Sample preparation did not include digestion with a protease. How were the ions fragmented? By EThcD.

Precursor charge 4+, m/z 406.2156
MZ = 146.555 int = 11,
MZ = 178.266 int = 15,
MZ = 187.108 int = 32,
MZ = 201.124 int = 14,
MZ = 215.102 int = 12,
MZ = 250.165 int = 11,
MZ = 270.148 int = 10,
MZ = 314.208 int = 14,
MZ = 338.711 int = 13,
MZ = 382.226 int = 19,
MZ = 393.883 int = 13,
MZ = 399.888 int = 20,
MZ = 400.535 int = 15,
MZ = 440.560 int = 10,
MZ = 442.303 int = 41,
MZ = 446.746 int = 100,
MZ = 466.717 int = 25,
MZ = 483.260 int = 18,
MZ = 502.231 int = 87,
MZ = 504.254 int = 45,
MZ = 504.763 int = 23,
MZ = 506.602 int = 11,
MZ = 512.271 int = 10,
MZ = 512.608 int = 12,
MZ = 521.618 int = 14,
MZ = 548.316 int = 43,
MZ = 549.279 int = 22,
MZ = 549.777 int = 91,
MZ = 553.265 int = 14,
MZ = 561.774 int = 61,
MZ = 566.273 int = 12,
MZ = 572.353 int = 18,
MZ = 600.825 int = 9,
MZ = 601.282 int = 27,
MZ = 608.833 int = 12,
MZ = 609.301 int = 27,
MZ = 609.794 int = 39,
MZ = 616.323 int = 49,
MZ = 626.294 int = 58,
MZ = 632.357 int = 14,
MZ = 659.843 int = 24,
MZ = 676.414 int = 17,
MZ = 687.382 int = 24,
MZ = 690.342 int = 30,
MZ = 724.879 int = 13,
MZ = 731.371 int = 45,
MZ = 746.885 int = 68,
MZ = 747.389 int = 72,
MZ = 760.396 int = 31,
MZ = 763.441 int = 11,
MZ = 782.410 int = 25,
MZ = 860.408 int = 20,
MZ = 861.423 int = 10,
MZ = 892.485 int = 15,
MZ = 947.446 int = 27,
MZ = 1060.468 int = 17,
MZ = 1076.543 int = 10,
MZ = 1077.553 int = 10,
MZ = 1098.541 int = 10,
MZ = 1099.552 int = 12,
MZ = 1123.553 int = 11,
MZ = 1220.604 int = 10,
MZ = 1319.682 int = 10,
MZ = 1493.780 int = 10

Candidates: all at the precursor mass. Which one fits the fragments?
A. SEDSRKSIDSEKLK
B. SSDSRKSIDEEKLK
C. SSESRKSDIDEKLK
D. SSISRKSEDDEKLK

Answer D: SSISRKSEDDEKLK.

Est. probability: 99%
Fragment assignments:
* 201.12 = int. SI
* 250.17 = y4-H2O^2+
* 270.15 = b3-H2O
* 338.71 = c6^2+
* 382.23 = c7^2+
* 446.75 = c8^2+
* 483.26 = y12^3+
* 504.25 = c9^2+
* 512.27 = y13^3+
* 512.61 = y13^3+ iso1
* 548.32 = c5
* 553.27 = b10^2+
* 561.77 = c10^2+
* 616.32 = z10^2+
* 626.29 = c11^2+
* 632.36 = y5
* 659.84 = z11^2+
* 676.41 = c6
* 690.34 = c12^2+
* 731.37 = z6
* 746.89 = c13^2+
* 747.39 = y6
* 763.44 = c7
* 860.41 = z7
* 861.42 = z7+H
* 892.49 = c8
* 947.45 = z8
* 1076.54 = z9+H
* 1077.55 = z9+H iso1
* 1319.68 = z11+H